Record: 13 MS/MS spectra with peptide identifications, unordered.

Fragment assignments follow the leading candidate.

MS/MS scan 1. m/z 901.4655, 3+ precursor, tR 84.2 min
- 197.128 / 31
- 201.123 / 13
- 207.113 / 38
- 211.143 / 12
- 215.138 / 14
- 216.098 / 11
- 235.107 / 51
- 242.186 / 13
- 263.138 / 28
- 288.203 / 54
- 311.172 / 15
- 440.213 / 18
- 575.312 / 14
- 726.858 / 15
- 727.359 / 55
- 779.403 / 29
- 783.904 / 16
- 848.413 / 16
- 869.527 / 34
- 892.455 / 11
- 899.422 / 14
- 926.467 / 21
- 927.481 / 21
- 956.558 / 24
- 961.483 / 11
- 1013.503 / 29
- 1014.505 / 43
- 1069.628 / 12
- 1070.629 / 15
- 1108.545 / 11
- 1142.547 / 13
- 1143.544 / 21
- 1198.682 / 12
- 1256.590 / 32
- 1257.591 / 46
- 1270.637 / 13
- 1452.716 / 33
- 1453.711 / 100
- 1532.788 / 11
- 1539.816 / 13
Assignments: y2+ = 288.203, PVN internal = 311.172, PVNE internal = 440.213, y5+ = 575.312, y13++ = 726.858, y7+ = 779.403, y8+ = 926.467, y9+ = 1013.503, y10+ = 1142.547, y11+ = 1256.590, y11+ 13C = 1257.591, y13+ = 1452.716
Peptide matches:
- (carb)-GTPMFVVKAYLPVNESFGFTADLR: 90%
Precursor mass error: +6.4 ppm
Organism: Homo sapiens

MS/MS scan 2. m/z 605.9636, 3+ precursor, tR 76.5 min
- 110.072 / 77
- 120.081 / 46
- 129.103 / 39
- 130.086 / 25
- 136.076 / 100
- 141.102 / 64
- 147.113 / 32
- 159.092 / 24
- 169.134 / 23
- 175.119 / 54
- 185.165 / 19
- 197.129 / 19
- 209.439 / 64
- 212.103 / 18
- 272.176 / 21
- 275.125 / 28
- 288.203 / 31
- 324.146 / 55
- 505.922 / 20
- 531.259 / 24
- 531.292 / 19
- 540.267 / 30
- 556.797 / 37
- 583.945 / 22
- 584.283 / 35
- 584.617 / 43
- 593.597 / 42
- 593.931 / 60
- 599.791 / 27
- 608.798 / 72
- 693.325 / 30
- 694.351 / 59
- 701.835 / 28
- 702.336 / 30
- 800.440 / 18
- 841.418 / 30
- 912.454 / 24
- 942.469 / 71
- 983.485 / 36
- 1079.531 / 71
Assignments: immonium H = 110.072, immonium F = 120.081, immonium Y = 136.076, immonium W = 159.092, y1+ = 175.119, HH internal = 275.125, y2+ = 288.203, WH internal = 324.146, y11+++ = 505.922, y8-H2O++ = 531.259, y4+ = 531.292, y8++ = 540.267, y9-H2O++ = 599.791, y9++ = 608.798, y10-NH3++ = 693.325, y5+ = 694.351, y10++ = 701.835, y10++ 13C = 702.336, y6+ = 841.418, y7+ = 942.469, y8+ = 1079.531
Peptide matches:
- (carb)-EKIWHHTFYNELR: 90%
Precursor mass error: -9.0 ppm

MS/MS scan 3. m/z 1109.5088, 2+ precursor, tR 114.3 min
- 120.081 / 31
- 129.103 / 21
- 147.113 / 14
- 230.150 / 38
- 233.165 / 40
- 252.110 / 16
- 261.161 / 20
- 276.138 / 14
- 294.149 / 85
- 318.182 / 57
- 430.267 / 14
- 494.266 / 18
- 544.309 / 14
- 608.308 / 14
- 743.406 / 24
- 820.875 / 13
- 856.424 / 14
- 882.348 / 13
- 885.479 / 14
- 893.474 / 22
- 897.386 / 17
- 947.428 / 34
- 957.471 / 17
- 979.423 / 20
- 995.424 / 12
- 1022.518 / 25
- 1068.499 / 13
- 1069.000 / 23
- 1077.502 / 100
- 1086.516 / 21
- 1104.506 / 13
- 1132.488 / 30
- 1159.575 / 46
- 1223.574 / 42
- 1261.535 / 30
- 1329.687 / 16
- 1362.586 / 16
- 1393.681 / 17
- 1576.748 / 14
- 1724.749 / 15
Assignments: immonium F = 120.081, y1-H2O+ = 129.103, y1+ = 147.113, y2-CH4SO+ = 230.150, a2+ = 233.165, b2+ = 261.161, y2-H2O+ = 276.138, y2+ = 294.149, b3+ = 318.182, y4-CH4SO+ = 430.267, y4+ = 494.266, y5-CH4SO+ = 544.309, y5+ = 608.308, y14++ = 820.875, y7+ = 856.424, b8+ = 882.348, y8-CH4SO+ = 893.474, b16-H2O++ = 897.386, y17-CH4SO++ = 947.428, y8+ = 957.471, y17++ = 979.423, b9+ = 995.424, y9-CH4SO+ = 1022.518, y9-H2O+ = 1068.499, prec-CH4SO++ = 1077.502, y9+ = 1086.516, b10+ = 1132.488, y10-CH4SO+ = 1159.575, y10+ = 1223.574, b11+ = 1261.535, y12-CH4SO+ = 1329.687, b12+ = 1362.586, y12+ = 1393.681, y14-CH4SO+ = 1576.748, b15+ = 1724.749
Peptide matches:
- FLGMESC(cam)GIHETTFNSIM(ox)K: 99%
Precursor mass error: +5.7 ppm

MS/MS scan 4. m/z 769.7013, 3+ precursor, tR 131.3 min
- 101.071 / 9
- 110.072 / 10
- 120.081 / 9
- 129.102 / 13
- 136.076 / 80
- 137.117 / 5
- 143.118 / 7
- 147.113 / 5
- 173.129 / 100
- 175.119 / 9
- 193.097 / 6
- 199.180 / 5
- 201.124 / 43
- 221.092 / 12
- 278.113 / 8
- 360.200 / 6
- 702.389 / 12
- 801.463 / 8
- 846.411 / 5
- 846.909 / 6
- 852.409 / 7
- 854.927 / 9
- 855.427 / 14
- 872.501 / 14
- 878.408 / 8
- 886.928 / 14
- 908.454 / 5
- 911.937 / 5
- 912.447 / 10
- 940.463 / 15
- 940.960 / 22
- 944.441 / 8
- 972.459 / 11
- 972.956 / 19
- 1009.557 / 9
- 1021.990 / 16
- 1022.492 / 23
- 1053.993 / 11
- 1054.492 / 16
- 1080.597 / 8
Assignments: immonium Q = 101.071, immonium H = 110.072, immonium Y = 136.076, y1+ = 175.119, YGG internal = 278.113, y3+ = 360.200, y6+ = 702.389, y7+ = 801.463, y8+ = 872.501, y9+ = 1009.557, y10+ = 1080.597
Peptide matches:
- (ac)-VYGGGC(cam)SEMLMAHAVTQLANR: 90%
Precursor mass error: +9.3 ppm
Organism: Homo sapiens

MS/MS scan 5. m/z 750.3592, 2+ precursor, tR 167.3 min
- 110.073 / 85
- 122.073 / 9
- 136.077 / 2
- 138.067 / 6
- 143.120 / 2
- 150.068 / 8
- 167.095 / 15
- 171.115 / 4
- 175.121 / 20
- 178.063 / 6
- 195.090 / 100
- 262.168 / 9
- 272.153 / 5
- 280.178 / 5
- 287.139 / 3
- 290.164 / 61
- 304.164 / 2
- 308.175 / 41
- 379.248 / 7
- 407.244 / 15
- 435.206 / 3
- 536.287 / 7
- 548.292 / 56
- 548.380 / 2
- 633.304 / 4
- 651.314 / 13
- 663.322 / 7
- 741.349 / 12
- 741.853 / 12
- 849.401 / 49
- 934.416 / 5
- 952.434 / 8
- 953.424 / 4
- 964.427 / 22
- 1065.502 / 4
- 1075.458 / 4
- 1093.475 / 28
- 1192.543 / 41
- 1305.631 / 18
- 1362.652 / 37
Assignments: immonium H = 110.073, GI-CO internal = 143.120, a2+ = 167.095, GI internal = 171.115, y1+ = 175.121, b2+ = 195.090, a3+ = 280.178, y2-NH3+ = 287.139, b3-H2O+ = 290.164, y2+ = 304.164, b3+ = 308.175, a4+ = 379.248, b4+ = 407.244, y3+ = 435.206, b5+ = 536.287, y4+ = 548.292, b6-H2O+ = 633.304, b6+ = 651.314, y5+ = 663.322, prec-H2O++ = 741.349, prec-H2O++ 13C = 741.853, y6+ = 849.401, b8-H2O+ = 934.416, b8+ = 952.434, y7+ = 964.427, b9+ = 1065.502, y8-H2O+ = 1075.458, y8+ = 1093.475, y9+ = 1192.543, y10+ = 1305.631, y11+ = 1362.652
Peptide matches:
- HGIVEDWDLMER: 90%
Precursor mass error: +10.9 ppm

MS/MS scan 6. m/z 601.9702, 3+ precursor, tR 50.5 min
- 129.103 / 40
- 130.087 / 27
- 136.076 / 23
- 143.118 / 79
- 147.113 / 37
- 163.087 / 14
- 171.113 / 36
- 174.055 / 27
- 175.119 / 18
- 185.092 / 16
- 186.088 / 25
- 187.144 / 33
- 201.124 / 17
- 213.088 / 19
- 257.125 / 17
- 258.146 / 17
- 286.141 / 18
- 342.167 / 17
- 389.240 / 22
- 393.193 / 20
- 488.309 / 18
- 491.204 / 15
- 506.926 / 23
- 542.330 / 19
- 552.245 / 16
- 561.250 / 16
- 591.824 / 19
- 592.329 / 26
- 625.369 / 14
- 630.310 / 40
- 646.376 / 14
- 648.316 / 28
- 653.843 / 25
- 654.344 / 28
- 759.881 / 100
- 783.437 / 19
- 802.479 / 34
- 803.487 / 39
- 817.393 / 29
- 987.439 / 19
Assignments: y1-H2O+ = 129.103, y1-NH3+ = 130.087, a2+ = 143.118, y1+ = 147.113, b2+ = 171.113, DP-CO internal = 185.092, DP internal = 213.088, a3+ = 258.146, b3+ = 286.141, y3+ = 389.240, y4+ = 488.309, y14+++ = 506.926, y5+ = 625.369, y12++ = 653.843, y12++ 13C = 654.344, y14++ = 759.881, y7+ = 783.437, y15++ = 817.393
Peptide matches:
- AVDPDSGLEHSAHVLEK: 99%
Precursor mass error: +4.9 ppm
Organism: Homo sapiens

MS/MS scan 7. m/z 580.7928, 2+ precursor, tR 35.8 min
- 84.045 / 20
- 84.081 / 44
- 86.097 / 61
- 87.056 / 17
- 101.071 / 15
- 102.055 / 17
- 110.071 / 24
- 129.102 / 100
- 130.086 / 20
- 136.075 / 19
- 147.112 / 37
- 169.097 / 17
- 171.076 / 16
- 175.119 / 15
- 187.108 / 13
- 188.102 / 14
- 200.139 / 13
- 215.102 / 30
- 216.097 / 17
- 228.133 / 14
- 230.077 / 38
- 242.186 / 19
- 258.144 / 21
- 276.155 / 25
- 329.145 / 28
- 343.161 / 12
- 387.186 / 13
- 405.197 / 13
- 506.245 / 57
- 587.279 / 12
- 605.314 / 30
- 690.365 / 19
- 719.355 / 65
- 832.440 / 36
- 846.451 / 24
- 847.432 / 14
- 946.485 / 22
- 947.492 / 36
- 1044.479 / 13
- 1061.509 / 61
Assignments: immonium E-H2O = 84.045, immonium K-NH3 = 84.081, immonium L/I = 86.097, immonium N = 87.056, immonium E = 102.055, y1-H2O+ = 129.102, y1-NH3+ = 130.086, y1+ = 147.112, a2+ = 187.108, NL-CO internal = 200.139, b2+ = 215.102, NL internal = 228.133, N(deam)N internal = 230.077, y2-H2O+ = 258.144, y2+ = 276.155, b3+ = 329.145, N(deam)NL internal = 343.161, y3-H2O+ = 387.186, y3+ = 405.197, y4+ = 506.245, y5+ = 605.314, y6+ = 719.355, y7+ = 832.440, y8+ = 946.485, y9-NH3+ = 1044.479, y9+ = 1061.509
Peptide matches:
- VN(deam)NLNVTEEK: 99%
Precursor mass error: -0.9 ppm
Organism: Homo sapiens

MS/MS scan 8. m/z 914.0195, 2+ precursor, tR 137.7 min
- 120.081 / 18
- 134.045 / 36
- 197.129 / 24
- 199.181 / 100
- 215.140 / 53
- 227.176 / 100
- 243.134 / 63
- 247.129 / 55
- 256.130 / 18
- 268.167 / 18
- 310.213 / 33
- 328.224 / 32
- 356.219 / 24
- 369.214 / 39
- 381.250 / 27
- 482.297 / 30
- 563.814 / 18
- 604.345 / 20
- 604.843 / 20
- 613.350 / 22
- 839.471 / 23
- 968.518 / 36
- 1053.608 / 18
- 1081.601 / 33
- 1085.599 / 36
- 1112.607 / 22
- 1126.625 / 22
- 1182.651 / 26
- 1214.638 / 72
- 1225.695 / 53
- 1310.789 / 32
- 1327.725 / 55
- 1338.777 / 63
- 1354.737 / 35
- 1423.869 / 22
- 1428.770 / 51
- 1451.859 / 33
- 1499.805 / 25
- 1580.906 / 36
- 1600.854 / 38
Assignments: y1+ = 134.045, LT-H2O internal = 197.129, a2+ = 199.181, LT internal = 215.140, b2+ = 227.176, IE internal = 243.134, y2+ = 247.129, b3-H2O+ = 310.213, b3+ = 328.224, ILE internal = 356.219, b4-H2O+ = 381.250, b5-H2O+ = 482.297, b10++ = 563.814, b11-H2O++ = 604.345, b11-NH3++ = 604.843, b11++ = 613.350, y9+ = 1085.599, b10+ = 1126.625, y10+ = 1214.638, b11+ = 1225.695, a12+ = 1310.789, y11+ = 1327.725, b12+ = 1338.777, a13+ = 1423.869, y12+ = 1428.770, b13+ = 1451.859, y13+ = 1499.805, b14+ = 1580.906, y14+ = 1600.854
Peptide matches:
- ILTATIENNRVILEID: 99%
Precursor mass error: +5.2 ppm
Organism: Homo sapiens

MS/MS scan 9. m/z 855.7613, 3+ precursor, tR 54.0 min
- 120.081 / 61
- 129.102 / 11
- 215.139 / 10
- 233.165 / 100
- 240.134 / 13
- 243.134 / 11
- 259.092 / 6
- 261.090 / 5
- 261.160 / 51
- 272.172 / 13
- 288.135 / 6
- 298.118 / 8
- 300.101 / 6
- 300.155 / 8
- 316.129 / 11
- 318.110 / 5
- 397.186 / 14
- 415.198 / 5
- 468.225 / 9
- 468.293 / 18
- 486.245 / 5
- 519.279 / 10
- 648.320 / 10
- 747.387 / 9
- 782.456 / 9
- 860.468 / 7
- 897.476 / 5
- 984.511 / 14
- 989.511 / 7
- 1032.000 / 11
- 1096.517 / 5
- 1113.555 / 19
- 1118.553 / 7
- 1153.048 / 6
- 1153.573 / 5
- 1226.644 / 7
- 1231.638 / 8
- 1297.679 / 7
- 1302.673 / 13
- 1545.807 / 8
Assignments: immonium F = 120.081, IE-CO internal = 215.139, a2+ = 233.165, IE internal = 243.134, EE internal = 259.092, ME internal = 261.090, b2+ = 261.160, EGM-H2O internal = 300.101, IEG internal = 300.155, EGM internal = 318.110, y4+ = 519.279, y5+ = 648.320, y6+ = 747.387, y7+ = 860.468, y8+ = 989.511, y19++ = 1032.000, y20++ = 1096.517, y9+ = 1118.553, y21++ = 1153.048, y10+ = 1231.638, y11+ = 1302.673, y14+ = 1545.807
Peptide matches:
- FIIEGMEEAGSVALEELVEKEKD: 99%
Precursor mass error: +2.1 ppm
Organism: Homo sapiens

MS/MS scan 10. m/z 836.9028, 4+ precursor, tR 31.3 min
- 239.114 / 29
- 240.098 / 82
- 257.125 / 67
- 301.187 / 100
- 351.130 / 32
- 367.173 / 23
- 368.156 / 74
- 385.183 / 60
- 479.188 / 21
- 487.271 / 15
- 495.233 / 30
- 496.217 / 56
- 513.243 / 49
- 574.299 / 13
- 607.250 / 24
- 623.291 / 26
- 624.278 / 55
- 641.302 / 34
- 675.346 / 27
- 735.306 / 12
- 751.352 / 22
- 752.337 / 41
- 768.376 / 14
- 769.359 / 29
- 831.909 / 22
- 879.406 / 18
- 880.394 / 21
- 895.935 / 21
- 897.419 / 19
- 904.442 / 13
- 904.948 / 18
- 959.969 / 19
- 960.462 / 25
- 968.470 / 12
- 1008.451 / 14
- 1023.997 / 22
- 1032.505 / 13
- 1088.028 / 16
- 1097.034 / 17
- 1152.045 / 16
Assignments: b2-H2O+ = 239.114, b2-NH3+ = 240.098, b2+ = 257.125, b3-H2O+ = 367.173, b3-NH3+ = 368.156, b3+ = 385.183, b4-H2O+ = 495.233, b4-NH3+ = 496.217, b4+ = 513.243, b5-H2O+ = 623.291, b5-NH3+ = 624.278, b5+ = 641.302, b6-H2O+ = 751.352, b6-NH3+ = 752.337, b6+ = 769.359, y14-NH3++ = 831.909, b7-H2O+ = 879.406, b7-NH3+ = 880.394, y15-NH3++ = 895.935, b7+ = 897.419, y15++ = 904.442, y15++ 13C = 904.948, y16-NH3++ = 959.969, y16-NH3++ 13C = 960.462, y16++ = 968.470, b8-NH3+ = 1008.451, y17-NH3++ = 1023.997, y17++ = 1032.505, y18-NH3++ = 1088.028, y19-NH3++ = 1152.045
Peptide matches:
- QQQQQQQQQQQQQQQQQQHVTSWPGKQ: 90%
Precursor mass error: +0.9 ppm
Organism: Homo sapiens

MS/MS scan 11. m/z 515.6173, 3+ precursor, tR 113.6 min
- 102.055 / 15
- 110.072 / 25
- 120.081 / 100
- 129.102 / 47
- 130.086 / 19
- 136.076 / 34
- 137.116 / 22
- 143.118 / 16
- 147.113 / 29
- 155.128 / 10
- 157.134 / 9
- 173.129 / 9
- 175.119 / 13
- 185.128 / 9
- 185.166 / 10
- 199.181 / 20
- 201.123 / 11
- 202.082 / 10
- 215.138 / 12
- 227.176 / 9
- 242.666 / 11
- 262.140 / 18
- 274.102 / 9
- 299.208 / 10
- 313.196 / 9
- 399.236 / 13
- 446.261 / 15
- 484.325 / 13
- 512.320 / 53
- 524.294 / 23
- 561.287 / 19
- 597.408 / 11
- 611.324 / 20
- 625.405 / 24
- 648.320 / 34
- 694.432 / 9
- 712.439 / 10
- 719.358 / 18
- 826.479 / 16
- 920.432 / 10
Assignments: immonium E = 102.055, y1-H2O+ = 129.102, y1-NH3+ = 130.086, y1+ = 147.113, y2+ = 262.140, ASD internal = 274.102, b3+ = 399.236, y4+ = 446.261, a4+ = 484.325, b4+ = 512.320, y5+ = 561.287, a5+ = 597.408, b5+ = 625.405, y6+ = 648.320, b6-H2O+ = 694.432, b6+ = 712.439, y7+ = 719.358, b7+ = 826.479, y9+ = 920.432
Peptide matches:
- LRELISNASDALDK: 99%
Precursor mass error: +6.1 ppm

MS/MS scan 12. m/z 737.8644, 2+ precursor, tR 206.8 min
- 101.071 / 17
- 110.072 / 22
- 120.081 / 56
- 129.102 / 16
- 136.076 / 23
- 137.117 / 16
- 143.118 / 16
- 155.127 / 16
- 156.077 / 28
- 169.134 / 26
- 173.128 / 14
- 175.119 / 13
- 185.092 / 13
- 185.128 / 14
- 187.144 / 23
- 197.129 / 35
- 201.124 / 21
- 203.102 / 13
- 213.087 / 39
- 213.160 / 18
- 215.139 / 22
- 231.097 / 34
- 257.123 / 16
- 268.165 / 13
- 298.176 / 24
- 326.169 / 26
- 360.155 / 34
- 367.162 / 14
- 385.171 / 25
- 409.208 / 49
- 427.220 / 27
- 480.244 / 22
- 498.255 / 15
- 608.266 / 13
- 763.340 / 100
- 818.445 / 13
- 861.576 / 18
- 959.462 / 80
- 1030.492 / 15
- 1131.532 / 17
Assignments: immonium H = 110.072, immonium F = 120.081, y1+ = 156.077, PV-CO internal = 169.134, TI-CO internal = 187.144, PV internal = 197.129, a2+ = 203.102, b2-H2O+ = 213.087, TI internal = 215.139, b2+ = 231.097, y2+ = 257.123, APV internal = 268.165, b3-H2O+ = 326.169, PFD internal = 360.155, b4-H2O+ = 427.220, b5-H2O+ = 498.255, PFDFT internal = 608.266, y6+ = 763.340, y8+ = 959.462, y9+ = 1030.492, y10+ = 1131.532
Peptide matches:
- ETITAPVPFDFTH: 99%
Precursor mass error: +0.2 ppm
Organism: Homo sapiens

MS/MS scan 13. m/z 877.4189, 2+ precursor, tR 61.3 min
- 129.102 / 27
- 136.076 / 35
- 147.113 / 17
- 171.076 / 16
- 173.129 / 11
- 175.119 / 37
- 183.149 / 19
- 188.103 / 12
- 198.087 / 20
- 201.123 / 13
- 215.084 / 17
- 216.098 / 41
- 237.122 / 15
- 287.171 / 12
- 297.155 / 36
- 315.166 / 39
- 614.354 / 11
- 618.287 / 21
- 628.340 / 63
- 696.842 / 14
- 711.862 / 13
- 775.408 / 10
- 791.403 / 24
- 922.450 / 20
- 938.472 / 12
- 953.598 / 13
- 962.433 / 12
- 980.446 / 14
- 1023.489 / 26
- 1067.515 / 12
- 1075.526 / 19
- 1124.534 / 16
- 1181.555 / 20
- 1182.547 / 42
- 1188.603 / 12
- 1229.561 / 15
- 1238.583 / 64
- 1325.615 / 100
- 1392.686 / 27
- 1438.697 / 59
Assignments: immonium Y = 136.076, TV-CO internal = 173.129, y1+ = 175.119, a2+ = 188.103, b2-H2O+ = 198.087, TV internal = 201.123, b2+ = 216.098, a3+ = 287.171, b3-H2O+ = 297.155, b3+ = 315.166, y6+ = 628.340, y7+ = 791.403, y8+ = 922.450, y9+ = 1023.489, y10+ = 1124.534, y11+ = 1181.555, y12+ = 1238.583, y13+ = 1325.615, b14+ = 1392.686, y14+ = 1438.697
Peptide matches:
- NTVLSGGTTMYPGIADR with an M+1 precursor: 90%

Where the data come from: Sample from Homo sapiens. Fragmentation type: HCD.